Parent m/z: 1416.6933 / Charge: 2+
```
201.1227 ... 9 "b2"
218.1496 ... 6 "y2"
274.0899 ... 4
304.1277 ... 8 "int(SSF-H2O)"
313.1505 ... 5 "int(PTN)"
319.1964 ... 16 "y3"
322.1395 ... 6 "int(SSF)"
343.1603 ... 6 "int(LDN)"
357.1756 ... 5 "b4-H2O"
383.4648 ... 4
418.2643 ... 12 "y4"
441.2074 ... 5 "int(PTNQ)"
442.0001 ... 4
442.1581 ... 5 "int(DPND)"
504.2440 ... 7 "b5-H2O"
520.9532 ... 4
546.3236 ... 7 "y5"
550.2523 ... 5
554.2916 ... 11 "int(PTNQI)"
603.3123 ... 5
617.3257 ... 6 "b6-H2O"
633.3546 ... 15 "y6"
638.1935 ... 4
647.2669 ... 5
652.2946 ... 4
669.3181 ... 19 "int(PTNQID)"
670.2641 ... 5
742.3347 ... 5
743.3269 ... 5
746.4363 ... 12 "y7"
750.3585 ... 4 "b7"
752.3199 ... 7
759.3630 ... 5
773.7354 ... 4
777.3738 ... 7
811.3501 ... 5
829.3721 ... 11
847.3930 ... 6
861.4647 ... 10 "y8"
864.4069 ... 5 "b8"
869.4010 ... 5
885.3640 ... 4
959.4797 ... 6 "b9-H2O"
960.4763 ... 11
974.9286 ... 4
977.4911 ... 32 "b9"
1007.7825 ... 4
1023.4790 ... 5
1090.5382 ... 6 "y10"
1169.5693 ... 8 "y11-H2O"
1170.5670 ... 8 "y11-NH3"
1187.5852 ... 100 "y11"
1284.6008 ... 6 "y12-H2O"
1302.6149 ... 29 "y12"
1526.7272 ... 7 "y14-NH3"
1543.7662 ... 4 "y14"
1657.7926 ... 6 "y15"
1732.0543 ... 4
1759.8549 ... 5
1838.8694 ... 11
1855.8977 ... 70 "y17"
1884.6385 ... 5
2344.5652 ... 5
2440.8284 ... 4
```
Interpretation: SLSSFLDNLPTNQIDPNDDLSQVTAK, very high, 99%
PTMs: none
Precursor error: -3.7 ppm
Share of listed intensity explained: 73%
Bonds covered: 16 of 25
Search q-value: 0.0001
Protein's organism: Sparus aurata
Observed mass: 2831.372 Da
Order not fixed by the main ion series: S1-L2, S3-D7, P10-T11, Q13-I14, N17-D18, A25-K26

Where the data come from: Derived from Sparus aurata. The sample: material: skin mucus; treatment: hypoxia. Digestion of the proteins employed trypsin. MS used: Q Exactive.